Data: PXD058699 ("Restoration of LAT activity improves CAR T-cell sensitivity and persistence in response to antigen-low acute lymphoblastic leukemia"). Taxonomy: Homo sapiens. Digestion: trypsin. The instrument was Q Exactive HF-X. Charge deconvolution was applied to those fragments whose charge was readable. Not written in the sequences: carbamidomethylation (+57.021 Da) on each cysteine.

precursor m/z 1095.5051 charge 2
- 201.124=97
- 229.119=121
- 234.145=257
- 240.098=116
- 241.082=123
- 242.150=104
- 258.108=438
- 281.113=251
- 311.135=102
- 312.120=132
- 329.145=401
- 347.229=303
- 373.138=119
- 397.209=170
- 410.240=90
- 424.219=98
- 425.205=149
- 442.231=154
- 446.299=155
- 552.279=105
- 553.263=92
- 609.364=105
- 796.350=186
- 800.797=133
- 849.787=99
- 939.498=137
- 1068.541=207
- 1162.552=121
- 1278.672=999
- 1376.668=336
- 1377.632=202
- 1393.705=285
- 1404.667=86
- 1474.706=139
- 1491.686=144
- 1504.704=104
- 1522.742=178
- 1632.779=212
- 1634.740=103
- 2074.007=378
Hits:
  QEALQEDPLES[+79.9663]FNYVLSK - confident, 99%
Modified residues: phosphorylation on S11
Matched intensity: 71%
Cleavages seen: 9 of 17
Protein match: DNA excision repair protein ERCC-6-like (ERCC6L, Q2NKX8)
Position in protein: 854-871
Organism: Homo sapiens
Peak annotations: int(LS) at 201.124; y2 at 234.145; b2-H2O at 240.098; b2-NH3 at 241.082; int(LQ) at 242.150; b2 at 258.108; b3-H2O at 311.135; b3-NH3 at 312.120; b3 at 329.145; y3 at 347.229; int(QED) at 373.138; b4-H2O at 424.219; b4-NH3 at 425.205; b4 at 442.231; y4 at 446.299; b5-H2O at 552.279; b5-NH3 at 553.263; y5 at 609.364; b7-H2O at 796.350; y8-H3PO4 at 939.498; y9-H3PO4 at 1068.541; y11-H3PO4 at 1278.672; y11 at 1376.668; y12-H3PO4 at 1393.705; y12 at 1491.686; y13-H3PO4 at 1522.742